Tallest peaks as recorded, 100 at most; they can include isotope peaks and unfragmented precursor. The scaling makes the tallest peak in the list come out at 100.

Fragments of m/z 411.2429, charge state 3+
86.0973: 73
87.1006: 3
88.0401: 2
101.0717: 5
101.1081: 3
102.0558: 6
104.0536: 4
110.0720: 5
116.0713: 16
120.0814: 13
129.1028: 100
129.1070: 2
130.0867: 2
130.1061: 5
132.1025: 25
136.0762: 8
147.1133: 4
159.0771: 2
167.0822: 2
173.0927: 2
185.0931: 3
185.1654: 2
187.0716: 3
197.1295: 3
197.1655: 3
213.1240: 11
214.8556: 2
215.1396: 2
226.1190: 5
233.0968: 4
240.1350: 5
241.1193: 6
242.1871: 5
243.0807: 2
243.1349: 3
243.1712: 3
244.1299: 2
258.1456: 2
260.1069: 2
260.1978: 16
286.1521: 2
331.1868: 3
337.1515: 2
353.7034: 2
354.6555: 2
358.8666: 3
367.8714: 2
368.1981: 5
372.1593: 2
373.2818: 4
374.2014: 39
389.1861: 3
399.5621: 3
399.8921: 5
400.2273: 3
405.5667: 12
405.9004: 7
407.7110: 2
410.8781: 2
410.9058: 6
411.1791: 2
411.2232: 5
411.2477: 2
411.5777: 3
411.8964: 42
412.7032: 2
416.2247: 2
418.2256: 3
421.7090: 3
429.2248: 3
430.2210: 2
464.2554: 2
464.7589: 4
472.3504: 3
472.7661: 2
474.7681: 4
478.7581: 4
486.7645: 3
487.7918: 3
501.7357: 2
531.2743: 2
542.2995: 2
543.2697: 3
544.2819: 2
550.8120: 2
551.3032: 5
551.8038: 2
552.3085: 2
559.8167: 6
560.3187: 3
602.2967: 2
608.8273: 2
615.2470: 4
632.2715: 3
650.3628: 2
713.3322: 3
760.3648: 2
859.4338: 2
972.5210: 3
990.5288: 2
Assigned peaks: immonium L/I at 86.0973, immonium L/I 13C at 87.1006, immonium D at 88.0401, immonium Q at 101.0717, a(1) at 101.1081, immonium E at 102.0558, immonium M at 104.0536, y(1) at 132.1025, b(2)-18 at 240.1350, b(2)-17 at 241.1193, y(2)-18 at 242.1871, y(2)-17 at 243.1712, b(2) at 258.1456, y(2) at 260.1978, b(3)-17 at 372.1593, y(3) at 373.2818, b(3) at 389.1861, precursor-17^3 at 405.5667, precursor-17^3 13C at 405.9004, b(7)-17^2 at 421.7090, b(7)^2 at 430.2210, y(4) at 472.3504, b(8)^2 at 486.7645, y(8)^2 at 487.7918, b(9)-17^2 at 542.2995, b(9)^2 at 550.8120, b(5)-17 at 615.2470, b(5) at 632.2715, b(6) at 760.3648, b(7) at 859.4338, b(8) at 972.5210
Possible peptides:
- KEMQDKVIKL, probability 99%
Precursor error: +5.1 ppm
Intensity explained: 35%
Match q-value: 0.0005
Measured neutral mass: 1230.707 Da

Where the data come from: Source organism: Homo sapiens. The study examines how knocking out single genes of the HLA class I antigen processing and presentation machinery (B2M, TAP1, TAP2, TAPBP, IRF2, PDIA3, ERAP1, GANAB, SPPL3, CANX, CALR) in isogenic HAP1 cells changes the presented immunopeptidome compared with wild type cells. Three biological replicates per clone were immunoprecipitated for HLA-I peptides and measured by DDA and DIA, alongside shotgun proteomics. Sample conditions: strain: HAP1; material: cultured cells; extract: HLA class I immunopeptides (W6/32 immunoprecipitation). Undigested sample; no protease applied. The measurements used Q Exactive HF as the mass spectrometer and HCD for fragmentation.